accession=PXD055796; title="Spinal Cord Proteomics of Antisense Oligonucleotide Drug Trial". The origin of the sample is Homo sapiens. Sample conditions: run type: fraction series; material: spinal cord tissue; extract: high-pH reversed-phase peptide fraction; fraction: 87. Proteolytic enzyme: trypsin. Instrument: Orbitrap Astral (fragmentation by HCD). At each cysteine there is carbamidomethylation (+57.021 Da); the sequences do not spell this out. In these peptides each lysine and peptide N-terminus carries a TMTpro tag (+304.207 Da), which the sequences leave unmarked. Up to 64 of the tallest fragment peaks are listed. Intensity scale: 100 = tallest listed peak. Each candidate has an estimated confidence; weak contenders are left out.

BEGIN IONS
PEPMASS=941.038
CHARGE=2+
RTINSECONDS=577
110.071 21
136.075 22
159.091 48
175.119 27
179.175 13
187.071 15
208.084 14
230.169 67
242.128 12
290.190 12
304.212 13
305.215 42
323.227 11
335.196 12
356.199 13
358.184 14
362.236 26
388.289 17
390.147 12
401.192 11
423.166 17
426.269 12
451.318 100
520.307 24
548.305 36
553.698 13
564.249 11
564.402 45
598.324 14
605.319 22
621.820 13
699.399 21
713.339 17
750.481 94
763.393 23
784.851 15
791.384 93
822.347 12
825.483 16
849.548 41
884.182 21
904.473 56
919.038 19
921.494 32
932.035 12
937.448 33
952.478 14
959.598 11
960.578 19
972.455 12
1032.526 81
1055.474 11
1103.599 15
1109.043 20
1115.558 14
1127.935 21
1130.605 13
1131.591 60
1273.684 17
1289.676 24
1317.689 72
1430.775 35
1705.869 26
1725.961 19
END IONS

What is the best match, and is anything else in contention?
1. GGEGGELQVWIK - 99%

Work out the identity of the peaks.
159.09 (imm(W)); 187.07 (internal GE); 305.22 (intact tag); 362.24 (b1); 451.32 (y1); 520.31 (a3); 548.31 (b3); 564.40 (y2); 605.32 (b4); 750.48 (y3); 763.39 (a6); 791.38 (b6); 849.55 (y4); 904.47 (b7); 932.04 (precursor-H2O++); 960.58 (y5-NH3); 1032.53 (b8); 1103.60 (a9); 1131.59 (b9); 1289.68 (a10); 1317.69 (b10); 1430.78 (b11)

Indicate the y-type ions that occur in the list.
y1, y2, y3 and y4.

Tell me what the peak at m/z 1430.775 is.
Assignment for m/z 1430.775: b11, i.e. the first 11 residues (GGEGGELQVWI), charge 1+.

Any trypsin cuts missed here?
No site was missed.

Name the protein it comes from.
Synaptotagmin-like protein 4 (SYTL4, Q96C24), residues 522 to 533.